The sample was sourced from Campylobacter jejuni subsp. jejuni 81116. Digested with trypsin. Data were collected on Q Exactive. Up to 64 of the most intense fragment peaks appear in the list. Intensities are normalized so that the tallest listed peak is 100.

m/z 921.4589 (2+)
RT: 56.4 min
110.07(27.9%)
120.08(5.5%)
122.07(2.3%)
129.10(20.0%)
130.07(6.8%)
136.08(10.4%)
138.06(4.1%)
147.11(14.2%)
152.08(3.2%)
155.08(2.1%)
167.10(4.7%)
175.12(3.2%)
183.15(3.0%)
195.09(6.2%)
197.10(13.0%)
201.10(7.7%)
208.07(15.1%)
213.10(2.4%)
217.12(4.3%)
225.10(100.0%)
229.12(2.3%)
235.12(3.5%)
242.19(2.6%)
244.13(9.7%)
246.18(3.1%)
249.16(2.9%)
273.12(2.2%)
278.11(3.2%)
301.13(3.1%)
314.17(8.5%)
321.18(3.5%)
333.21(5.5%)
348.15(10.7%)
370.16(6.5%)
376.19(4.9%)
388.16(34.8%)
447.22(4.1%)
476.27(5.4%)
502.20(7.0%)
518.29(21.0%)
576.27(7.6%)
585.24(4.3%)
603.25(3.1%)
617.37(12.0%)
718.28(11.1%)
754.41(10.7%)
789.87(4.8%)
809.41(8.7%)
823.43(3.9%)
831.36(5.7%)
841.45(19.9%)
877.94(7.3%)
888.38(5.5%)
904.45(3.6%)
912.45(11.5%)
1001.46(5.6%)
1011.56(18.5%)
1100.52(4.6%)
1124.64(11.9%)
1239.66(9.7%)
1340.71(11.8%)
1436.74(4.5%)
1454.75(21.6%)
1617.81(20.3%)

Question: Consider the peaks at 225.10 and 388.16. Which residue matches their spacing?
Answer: Taking the difference yields 163.06, in agreement with tyrosine (Y), residue mass 163.06.

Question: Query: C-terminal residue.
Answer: Lysine, i.e. K.

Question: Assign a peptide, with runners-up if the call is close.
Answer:
  SHYNTDLGISHVGQSVK - 99%

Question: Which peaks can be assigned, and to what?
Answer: y1 (147.11), y2 (246.18), y3 (333.21), y5 (518.29), y6 (617.37), y7 (754.41), y8 (841.45), y10 (1011.56), y11 (1124.64), y12 (1239.66), y13 (1340.71), y14 (1454.75), y15 (1617.81), y15²⁺ (809.41), y16²⁺ (877.94), b2 (225.10), b3 (388.16), b4 (502.20), b5 (603.25), b6 (718.28), b7 (831.36), b8 (888.38), b9 (1001.46), y8-H2O (823.43), y14-H2O (1436.74), b5-H2O (585.24), b15-H2O²⁺ (789.87), a2 (197.10), parent-H2O²⁺ (912.45), DL internal (229.12), GQS internal (273.12), YN internal (278.11), HY internal (301.13), imm H (110.07), imm Y (136.08)

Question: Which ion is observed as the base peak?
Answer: m/z 225.10 is due to b2, that is, the first 2 residues (SH), charge 1+.

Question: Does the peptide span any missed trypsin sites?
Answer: No.